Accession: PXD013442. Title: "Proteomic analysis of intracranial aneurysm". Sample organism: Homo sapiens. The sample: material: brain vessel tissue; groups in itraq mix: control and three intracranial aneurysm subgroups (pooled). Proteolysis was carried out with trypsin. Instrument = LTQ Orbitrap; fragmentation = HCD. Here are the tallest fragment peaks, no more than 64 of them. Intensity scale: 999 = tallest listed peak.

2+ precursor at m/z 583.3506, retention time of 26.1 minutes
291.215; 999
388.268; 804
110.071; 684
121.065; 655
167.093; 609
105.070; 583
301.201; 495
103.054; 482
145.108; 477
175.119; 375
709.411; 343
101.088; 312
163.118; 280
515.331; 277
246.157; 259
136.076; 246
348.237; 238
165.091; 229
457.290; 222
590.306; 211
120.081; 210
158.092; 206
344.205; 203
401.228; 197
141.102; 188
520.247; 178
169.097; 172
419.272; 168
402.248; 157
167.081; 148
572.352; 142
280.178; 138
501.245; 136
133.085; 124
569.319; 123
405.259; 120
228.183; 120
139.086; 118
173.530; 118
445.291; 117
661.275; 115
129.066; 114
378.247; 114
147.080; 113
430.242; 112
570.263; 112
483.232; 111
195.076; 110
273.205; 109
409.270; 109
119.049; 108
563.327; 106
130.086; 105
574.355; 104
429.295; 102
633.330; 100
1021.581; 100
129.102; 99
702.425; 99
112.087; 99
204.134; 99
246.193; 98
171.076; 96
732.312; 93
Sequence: [iTRAQ4plex]-AQIH[Carbamidomethyl]GGILR [30%]
Measured neutral mass: 1164.687 Da
Ion assignments:
mz,ion
110.071,Imm-H
112.087,Imm-R-17
145.108,cleaved tag
158.092,y1-17
175.119,y1
344.205,b2
429.295,a3
457.290,b3
515.331,y5
709.411,y6